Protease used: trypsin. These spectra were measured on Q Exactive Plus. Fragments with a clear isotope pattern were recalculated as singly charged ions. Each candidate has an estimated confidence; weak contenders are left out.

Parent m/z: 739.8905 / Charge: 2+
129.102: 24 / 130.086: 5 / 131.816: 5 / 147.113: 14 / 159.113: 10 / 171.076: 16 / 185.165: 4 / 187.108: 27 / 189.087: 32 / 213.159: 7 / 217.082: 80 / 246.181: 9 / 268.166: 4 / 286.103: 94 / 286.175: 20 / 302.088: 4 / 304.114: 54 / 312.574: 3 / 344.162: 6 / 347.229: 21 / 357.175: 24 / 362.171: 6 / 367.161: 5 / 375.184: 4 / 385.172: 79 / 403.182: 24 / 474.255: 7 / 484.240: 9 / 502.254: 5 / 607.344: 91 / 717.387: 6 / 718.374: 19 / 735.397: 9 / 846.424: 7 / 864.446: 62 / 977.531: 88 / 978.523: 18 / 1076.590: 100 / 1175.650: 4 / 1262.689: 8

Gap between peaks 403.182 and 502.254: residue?
The gap comes to 99.072. The residue that fits is valine (V), residue mass 99.068.

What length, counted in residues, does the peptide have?
13 residues long.

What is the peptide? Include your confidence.
SESVVIEQPYTVK - secure

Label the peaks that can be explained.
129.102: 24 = y1-H2O / 130.086: 5 = y1-NH3 / 131.816: 5 = n/a / 147.113: 14 = y1 / 159.113: 10 = SV-CO internal / 171.076: 16 = n/a / 185.165: 4 = VI-CO internal / 187.108: 27 = SV internal / 189.087: 32 = a2 / 213.159: 7 = VI internal / 217.082: 80 = b2 / 246.181: 9 = y2 / 268.166: 4 = SVV-H2O internal / 286.103: 94 = b3-H2O / 286.175: 20 = SVV internal / 302.088: 4 = n/a / 304.114: 54 = b3 / 312.574: 3 = n/a / 344.162: 6 = PYT-H2O internal / 347.229: 21 = y3 / 357.175: 24 = n/a / 362.171: 6 = PYT internal / 367.161: 5 = n/a / 375.184: 4 = a4 / 385.172: 79 = b4-H2O / 403.182: 24 = b4 / 474.255: 7 = a5 / 484.240: 9 = b5-H2O / 502.254: 5 = b5 / 607.344: 91 = y5 / 717.387: 6 = y6-H2O / 718.374: 19 = y6-NH3 / 735.397: 9 = y6 / 846.424: 7 = n/a / 864.446: 62 = y7 / 977.531: 88 = y8 / 978.523: 18 = n/a / 1076.590: 100 = y9 / 1175.650: 4 = n/a / 1262.689: 8 = y11

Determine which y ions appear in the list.
y1, y2, y3, y5, y6, y7, y8, y9 and y11.

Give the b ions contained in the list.
b2, b3, b4 and b5.

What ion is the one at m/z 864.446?
The ion observed at m/z 864.446 is y7. It represents the last 7 residues (EQPYTVK), charge 1+.